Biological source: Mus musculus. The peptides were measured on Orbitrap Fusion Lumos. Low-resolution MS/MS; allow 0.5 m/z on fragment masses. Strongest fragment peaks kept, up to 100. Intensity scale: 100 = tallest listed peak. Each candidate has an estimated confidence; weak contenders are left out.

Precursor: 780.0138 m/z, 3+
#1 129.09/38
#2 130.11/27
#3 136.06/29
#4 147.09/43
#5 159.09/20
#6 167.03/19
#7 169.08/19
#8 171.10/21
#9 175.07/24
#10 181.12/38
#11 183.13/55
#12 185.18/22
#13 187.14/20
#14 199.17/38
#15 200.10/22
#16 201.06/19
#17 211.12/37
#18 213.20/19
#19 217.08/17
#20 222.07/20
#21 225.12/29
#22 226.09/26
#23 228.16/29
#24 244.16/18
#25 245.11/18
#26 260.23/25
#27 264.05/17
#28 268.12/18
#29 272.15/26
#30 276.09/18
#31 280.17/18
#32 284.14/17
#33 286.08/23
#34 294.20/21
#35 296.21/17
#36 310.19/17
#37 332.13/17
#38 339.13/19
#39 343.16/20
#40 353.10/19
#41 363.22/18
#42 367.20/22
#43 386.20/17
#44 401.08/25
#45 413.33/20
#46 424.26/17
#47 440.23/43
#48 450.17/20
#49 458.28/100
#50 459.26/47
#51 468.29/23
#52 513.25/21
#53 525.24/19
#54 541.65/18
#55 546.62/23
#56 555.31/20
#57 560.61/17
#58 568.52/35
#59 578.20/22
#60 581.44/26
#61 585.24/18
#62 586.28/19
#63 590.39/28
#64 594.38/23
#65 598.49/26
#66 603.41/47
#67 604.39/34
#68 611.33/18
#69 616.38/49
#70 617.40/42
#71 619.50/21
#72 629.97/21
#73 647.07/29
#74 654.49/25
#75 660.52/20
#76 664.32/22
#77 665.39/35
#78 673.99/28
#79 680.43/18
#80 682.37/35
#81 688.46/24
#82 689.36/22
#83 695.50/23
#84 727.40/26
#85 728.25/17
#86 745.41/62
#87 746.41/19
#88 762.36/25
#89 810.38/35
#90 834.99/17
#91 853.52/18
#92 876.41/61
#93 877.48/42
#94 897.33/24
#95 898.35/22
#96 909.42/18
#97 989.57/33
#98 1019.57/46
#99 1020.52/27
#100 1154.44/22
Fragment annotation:
ion	m/z
y1 +K	147.09
y2 +I	260.23
y3(2+) +T	181.12
y4 +P	458.28
y6 +GT	616.38
y7 +E	745.41
y8 +M	876.41
y9 +L	989.57
b2 +LN	228.16
b3 +D	343.16
b6 +SDH	682.37
b7 +Q	810.38
b8 +S	897.33
y1-H2O	129.09
y7-H2O	727.40
b2-NH3	211.12
b6-H2O	664.32
b11-H3PO4	1154.44
y7 isotope	746.41
y8 isotope	877.48
Proposed peptide: LNDSDHQSSTS(ph)PLMEGTPTIK (60%) / LNDSDHQSS(ph)TSPLMEGTPTIK (20%) / LNDSDHQSST(ph)SPLMEGTPTIK (15%)
Positional isomers that this scan does not fully resolve.
Protein match: Vam6/Vps39-like protein (Vps39, Q8R5L3) | Residues: 431-451